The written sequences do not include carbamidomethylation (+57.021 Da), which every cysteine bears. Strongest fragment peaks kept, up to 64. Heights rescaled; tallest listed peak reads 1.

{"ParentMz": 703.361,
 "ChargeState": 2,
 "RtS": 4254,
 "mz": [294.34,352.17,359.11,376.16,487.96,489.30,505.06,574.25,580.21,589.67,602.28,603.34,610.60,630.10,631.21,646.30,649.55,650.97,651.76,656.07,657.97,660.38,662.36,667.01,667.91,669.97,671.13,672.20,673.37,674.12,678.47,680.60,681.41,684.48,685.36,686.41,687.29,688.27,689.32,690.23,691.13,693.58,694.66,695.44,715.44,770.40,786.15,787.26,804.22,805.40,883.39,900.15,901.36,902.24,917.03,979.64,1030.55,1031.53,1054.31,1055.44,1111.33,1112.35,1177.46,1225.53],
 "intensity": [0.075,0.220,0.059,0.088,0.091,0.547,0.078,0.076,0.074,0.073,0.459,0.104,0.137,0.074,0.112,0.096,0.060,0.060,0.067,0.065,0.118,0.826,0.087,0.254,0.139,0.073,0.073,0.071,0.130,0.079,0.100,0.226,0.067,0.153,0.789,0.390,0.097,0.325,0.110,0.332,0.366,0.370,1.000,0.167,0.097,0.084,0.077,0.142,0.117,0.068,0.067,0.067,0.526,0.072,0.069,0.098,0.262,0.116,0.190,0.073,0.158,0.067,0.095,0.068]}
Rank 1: NNFEWILHGNR[Label:13C(6)]
Confidence: firm
Modified residues: a heavy SILAC label on R11 | Monoisotopic mass: 1404.6994 Da | Share of listed intensity explained: 47% | Bonds covered: 10 of 10 | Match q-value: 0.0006 | Protein: Zinc finger CCCH-type antiviral protein 1 (Zc3hav1, Q3UPF5) | Protein's organism: Mus musculus | Neutral mass: 1404.707 Da
Peak identities:
352.17 y3
359.11 b3-NH3
376.16 b3
487.96 b4-NH3
489.30 y4
505.06 b4
602.28 y5
603.34 y5 iso1
646.30 y10(2+)
691.13 b5
694.66 parent-H2O(2+)
715.44 y6
786.15 b6-H2O
787.26 b6-NH3
804.22 b6
805.40 b6 iso1
883.39 y7-H2O
900.15 b7-NH3
901.36 y7
902.24 y7 iso1
1030.55 y8
1031.53 y8 iso1
1054.31 b8
1055.44 b8 iso1
1111.33 b9
1112.35 b9 iso1
1177.46 y9
1225.53 b10

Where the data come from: The analysed material came from Mus musculus. Sample conditions: strain: TtT/GF; material: cultured cells; silac mix: vehicle (light) and SB431542 TGFβ receptor I inhibitor (heavy); fraction: fraction 13. Proteolysis: trypsin. The mass spectrometer was LTQ Orbitrap. Fragments were measured at unit resolution, so match them within 0.5 m/z.